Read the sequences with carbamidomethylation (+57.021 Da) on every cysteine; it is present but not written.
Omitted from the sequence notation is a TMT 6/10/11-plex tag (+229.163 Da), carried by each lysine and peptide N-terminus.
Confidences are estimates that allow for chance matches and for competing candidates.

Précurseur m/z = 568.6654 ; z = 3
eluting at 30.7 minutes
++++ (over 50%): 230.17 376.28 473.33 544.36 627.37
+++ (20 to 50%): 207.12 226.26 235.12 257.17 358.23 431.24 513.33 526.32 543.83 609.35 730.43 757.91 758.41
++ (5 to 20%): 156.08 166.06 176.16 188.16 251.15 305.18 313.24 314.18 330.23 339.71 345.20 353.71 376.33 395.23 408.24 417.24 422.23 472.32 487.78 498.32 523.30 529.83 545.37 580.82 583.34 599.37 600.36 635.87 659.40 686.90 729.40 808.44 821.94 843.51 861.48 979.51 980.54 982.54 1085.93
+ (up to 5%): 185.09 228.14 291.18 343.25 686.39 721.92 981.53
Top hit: GAPATPHLADAPK (99%)
Molecular formula: C71[13C]8H128N18[15N]2O21
Intensity explained: 57%
Bond coverage: 10 of 12
Labelled peaks: 376.28 -> y1, 473.33 -> y2, 659.40 -> y4, 730.43 -> y5, 843.51 -> y6, 417.24 -> y10+++, 358.23 -> b2, 526.32 -> b4, 627.37 -> b5, 861.48 -> b7, 431.24 -> b7++, 487.78 -> b8++, 523.30 -> b9++, 580.82 -> b10++, 609.35 -> b5-H2O, 422.23 -> b7-H2O++, 330.23 -> a2, 498.32 -> a4, 599.37 -> a5, 207.12 -> PH-CO internal, 235.12 -> PH internal, 251.15 -> HL internal, 230.17 -> cleaved tag

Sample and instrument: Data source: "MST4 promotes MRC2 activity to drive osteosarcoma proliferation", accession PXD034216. The sample was prepared from Homo sapiens. Conditions of this sample: strain: SaOS-2; material: osteosarcoma cells; tmt mix: MST4 overexpression and empty vector control, three replicates each. Cleaved with trypsin. The mass spectrometer used was Orbitrap Fusion, with HCD as the fragmentation method.